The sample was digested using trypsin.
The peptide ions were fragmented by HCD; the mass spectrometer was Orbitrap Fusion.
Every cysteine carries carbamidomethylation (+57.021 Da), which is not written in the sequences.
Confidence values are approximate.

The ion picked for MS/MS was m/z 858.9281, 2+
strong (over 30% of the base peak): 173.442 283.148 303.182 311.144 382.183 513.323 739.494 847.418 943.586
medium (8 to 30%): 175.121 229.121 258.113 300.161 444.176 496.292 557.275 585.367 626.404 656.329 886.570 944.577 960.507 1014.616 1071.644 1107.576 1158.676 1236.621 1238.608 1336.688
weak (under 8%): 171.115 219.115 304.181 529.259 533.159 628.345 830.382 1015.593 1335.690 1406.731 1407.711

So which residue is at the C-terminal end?
R (arginine).

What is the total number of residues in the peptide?
Length: 14 residues.

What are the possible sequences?
#1 YFAVEFLPGQFDQR: 90%

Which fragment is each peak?
y7 847.42 | y2 303.18 | a2 283.15 | b2 311.14 | b3 382.18 | y10 1236.62 | y9 1107.58 | y8 960.51 | y1 175.12 | internal AVE 300.16 | internal VE 229.12 | y11 13C 1336.69 | y11 1335.69 | internal AV 171.12 | internal FA 219.12 | y12 1406.73
Another precursor seems to contribute: AGEADLVIAGGTESM[+15.9949]SGAGFILPGAIR/3 at m/z 859.44, with b3 258.11 | b5 444.18 | y5 513.32 | y6 626.40 | y7 739.49 | y8 886.57 | y9 943.59 | y11 1071.64 | y12 1158.68